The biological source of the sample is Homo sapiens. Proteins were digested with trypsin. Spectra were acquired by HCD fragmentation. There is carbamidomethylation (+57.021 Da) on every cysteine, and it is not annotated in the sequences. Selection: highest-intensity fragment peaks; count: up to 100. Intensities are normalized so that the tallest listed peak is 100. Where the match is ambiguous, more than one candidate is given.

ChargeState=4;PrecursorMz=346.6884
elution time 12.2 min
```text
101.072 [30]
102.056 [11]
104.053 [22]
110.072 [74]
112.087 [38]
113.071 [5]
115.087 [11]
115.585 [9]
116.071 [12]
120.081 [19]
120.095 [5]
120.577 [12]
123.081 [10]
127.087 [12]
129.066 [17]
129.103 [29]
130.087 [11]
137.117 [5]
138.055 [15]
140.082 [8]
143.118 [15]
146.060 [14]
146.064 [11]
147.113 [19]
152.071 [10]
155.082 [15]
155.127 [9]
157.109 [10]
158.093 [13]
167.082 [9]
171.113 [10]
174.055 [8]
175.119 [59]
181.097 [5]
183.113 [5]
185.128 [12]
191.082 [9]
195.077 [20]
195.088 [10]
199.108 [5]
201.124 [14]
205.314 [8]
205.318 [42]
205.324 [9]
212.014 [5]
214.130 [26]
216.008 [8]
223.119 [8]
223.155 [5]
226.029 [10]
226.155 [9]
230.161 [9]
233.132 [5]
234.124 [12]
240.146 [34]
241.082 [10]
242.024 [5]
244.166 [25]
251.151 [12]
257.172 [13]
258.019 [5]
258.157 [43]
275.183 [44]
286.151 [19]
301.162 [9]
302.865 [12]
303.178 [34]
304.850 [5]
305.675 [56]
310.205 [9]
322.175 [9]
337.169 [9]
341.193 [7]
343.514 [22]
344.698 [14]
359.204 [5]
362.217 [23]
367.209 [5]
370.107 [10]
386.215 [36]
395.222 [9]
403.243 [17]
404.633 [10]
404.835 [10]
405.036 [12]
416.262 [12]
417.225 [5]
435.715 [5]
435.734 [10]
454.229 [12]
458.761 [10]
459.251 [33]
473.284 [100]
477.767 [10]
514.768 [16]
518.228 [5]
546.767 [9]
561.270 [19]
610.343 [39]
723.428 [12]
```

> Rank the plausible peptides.
RTQQM(ox)LHGLQR
Reliability: high
Other possibilities: n/a

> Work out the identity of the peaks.
immonium Q (101.072); immonium M (104.053); immonium H (110.072); immonium R-NH3 (112.087); b2-H2O++ (120.577); y1-H2O+ (157.109); y1-NH3+ (158.093); y1+ (175.119); a2+ (230.161); b2-H2O+ (240.146); b2+ (258.157); y2-NH3+ (286.151); y2+ (303.178); y5++ (305.675); y6++ (362.217); b3+ (386.215); y3+ (416.262); y7++ (435.734); y4+ (473.284); y5+ (610.343); y6+ (723.428)